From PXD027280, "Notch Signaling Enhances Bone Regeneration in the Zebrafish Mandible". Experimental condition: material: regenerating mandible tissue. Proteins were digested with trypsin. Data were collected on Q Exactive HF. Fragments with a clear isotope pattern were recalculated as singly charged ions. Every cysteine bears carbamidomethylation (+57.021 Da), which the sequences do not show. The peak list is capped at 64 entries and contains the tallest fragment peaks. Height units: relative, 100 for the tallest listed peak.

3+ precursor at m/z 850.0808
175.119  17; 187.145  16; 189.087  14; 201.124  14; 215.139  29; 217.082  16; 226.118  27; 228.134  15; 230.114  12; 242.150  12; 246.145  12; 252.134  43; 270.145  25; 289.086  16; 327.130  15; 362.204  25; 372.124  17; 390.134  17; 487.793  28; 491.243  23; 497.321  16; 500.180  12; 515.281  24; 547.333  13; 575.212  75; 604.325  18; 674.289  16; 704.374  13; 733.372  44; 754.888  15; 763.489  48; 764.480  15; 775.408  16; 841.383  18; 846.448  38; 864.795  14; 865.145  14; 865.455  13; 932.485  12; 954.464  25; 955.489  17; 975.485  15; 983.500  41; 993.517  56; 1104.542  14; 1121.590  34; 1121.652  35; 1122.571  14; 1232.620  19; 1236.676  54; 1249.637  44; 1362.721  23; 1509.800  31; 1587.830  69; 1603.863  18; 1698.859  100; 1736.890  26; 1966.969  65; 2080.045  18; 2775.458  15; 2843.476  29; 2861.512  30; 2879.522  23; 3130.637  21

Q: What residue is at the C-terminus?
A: The residue is lysine (K).

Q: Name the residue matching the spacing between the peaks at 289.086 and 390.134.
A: That is a gap of 101.048, so it matches threonine (T) (residue mass 101.048).

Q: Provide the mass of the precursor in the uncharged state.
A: First m/z − 1.00728, then × 3: 2547.221 Da.

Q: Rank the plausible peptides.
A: (+42.01)-MDTQGVATDPQLQQFIEIESQK - high, 99%

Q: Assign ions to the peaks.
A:
int. GVA	228.13
b2	289.09
y3	362.20
b3-H2O	372.12
b3	390.13
y4	491.24
b4-H2O	500.18
b5	575.21
y5	604.33
b6	674.29
y6	733.37
y7	846.45
y8	993.52
y9-NH3	1104.54
y9	1121.59
y10-NH3	1232.62
y10	1249.64
y11	1362.72
y13	1587.83

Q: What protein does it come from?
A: Mitochondrial import inner membrane translocase subunit Tim8 A (timm8a, Q6DEM5), residues 1 to 22.

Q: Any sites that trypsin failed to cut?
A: None.

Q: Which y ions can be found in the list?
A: y3, y4, y5, y6, y7, y8, y9, y10, y11 and y13.